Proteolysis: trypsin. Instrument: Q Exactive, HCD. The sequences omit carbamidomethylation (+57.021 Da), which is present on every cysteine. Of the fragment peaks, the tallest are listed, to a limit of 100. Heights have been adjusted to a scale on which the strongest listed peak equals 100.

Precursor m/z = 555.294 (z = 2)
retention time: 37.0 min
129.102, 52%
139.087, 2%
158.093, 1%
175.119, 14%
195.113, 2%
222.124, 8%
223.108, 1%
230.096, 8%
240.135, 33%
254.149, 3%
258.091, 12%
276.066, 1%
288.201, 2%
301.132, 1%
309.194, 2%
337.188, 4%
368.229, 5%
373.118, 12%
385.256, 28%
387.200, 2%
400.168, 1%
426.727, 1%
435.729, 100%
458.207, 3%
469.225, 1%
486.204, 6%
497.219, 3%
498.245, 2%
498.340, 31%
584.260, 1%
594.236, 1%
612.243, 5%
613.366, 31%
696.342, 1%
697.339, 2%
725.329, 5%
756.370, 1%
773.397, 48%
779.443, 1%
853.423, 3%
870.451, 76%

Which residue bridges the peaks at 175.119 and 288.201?
The residue matching the gap of 113.082 is leucine or isoleucine (L/I), residue mass 113.084.

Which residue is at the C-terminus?
R, that is, arginine.

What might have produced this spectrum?
  [Gln->pyro-Glu]-QKPCDLPLR (confident)

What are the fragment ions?
y7++: 435.73
y7: 870.45
y6: 773.40
b2: 240.14
y5: 613.37
y4: 498.34
y3: 385.26
y1: 175.12
internal-PCD: 373.12
internal-PC: 258.09
b2-H2O: 222.12
internal-PC-CO: 230.10
internal-PCDL: 486.20
b5: 612.24
y3-NH3: 368.23
b6: 725.33
b3: 337.19
y7-NH3: 853.42
b4: 497.22
y2: 288.20
a3: 309.19
a6: 697.34
y6++: 387.20
b2-NH3: 223.11
internal-PCDLPL: 696.34
y7-H2O++: 426.73
y1-NH3: 158.09
a4: 469.23
b5-H2O: 594.24
internal-CD: 276.07
y6-NH3: 756.37

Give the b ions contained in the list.
b2, b3, b4, b5 and b6.